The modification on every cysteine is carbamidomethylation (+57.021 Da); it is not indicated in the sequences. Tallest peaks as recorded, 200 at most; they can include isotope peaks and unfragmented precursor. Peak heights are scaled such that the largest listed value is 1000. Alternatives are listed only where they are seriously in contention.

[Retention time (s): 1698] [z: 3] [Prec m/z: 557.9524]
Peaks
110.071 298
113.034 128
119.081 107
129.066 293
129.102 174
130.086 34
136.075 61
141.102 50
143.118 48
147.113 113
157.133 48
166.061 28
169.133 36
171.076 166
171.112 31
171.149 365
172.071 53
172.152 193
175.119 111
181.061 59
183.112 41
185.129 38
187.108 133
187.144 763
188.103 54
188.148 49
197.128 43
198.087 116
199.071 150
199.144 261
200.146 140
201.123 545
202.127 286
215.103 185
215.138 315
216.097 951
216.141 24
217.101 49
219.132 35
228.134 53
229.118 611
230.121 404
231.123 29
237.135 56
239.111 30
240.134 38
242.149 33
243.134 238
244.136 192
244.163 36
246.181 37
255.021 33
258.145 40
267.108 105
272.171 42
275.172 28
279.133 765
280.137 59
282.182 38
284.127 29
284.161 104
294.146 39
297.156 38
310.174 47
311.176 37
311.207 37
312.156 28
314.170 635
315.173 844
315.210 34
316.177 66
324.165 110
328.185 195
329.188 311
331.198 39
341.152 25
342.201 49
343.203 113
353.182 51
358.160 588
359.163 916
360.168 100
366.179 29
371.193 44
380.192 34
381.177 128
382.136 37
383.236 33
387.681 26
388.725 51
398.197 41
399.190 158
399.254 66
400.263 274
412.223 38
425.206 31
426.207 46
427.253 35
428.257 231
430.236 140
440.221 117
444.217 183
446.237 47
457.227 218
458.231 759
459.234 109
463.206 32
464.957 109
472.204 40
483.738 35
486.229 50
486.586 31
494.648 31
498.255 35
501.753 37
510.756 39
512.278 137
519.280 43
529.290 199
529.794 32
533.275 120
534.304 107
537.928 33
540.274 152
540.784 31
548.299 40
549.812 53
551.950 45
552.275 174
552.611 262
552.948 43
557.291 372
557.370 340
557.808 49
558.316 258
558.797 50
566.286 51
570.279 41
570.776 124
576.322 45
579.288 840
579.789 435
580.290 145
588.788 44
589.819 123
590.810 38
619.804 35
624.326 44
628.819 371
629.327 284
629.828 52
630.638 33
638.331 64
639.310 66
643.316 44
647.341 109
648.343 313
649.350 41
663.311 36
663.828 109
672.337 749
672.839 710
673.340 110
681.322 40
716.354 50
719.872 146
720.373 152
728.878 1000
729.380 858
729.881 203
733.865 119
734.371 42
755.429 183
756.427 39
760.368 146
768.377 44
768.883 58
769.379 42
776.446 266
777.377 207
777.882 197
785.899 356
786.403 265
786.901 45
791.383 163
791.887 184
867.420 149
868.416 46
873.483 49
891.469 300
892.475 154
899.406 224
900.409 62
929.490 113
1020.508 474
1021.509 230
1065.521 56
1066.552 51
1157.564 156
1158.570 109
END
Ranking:
* TNLSVHEDKNRVPY [0.99]
Mods: none
Error: -1.4 ppm
Explained intensity: 42%
Protein: Kinesin-1 heavy chain (KIF5B, P33176)
Location: 151-164
Taxon: Homo sapiens
Precursor neutral mass: 1670.835 Da
Order not shown by the fragments: R11-V12, P13-Y14
Matched peaks:
y12(2+): 728.878
b2: 216.097
y12(2+) isotope: 729.380
y9(2+): 579.288
y2: 279.133
y11(2+): 672.337
y11(2+) isotope: 672.839
y8: 1020.508
y9(2+) isotope: 579.789
y10(2+): 628.819
y13(2+): 785.899
y5: 648.343
y7: 891.469
imm. H: 110.071
y10(2+) isotope: 629.327
y6: 776.446
y13(2+) isotope: 786.403
precursor-NH3(3+) isotope: 552.611
y8 isotope: 1021.509
y13-NH3(2+): 777.377
y12(2+) 2nd isotope: 729.881
y13-NH3(2+) isotope: 777.882
precursor-NH3(3+): 552.275
b4-NH3: 399.190
y9: 1157.564
y7 isotope: 892.475
y12-NH3(2+): 720.373
b2-NH3: 199.071
y12-H2O(2+): 719.872
y9(2+) 2nd isotope: 580.290
y9-NH3(2+): 570.776
b2-H2O: 198.087
y11(2+) 2nd isotope: 673.340
internal-SVH: 324.165
y11-NH3(2+): 663.828
y9 isotope: 1158.570
y4: 534.304
b11-NH3(2+): 639.310
imm. Y: 136.075
y2 isotope: 280.137
a2: 188.103
y10(2+) 2nd isotope: 629.828
y6(2+): 388.725
b2 isotope: 217.101
y7(2+): 446.237
precursor-H2O(3+): 551.950
y13(2+) 2nd isotope: 786.901
precursor-NH3(3+) 2nd isotope: 552.948
y5 isotope: 649.350
b4-H2O: 398.197
y9-H2O(2+): 570.279
y8(2+): 510.756
internal-HED: 382.136
y8-H2O(2+): 501.753
b5-NH3: 498.255
internal-VHE: 366.179
b3-NH3: 312.156

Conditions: The specimen is from Homo sapiens. Fragmentation method: HCD.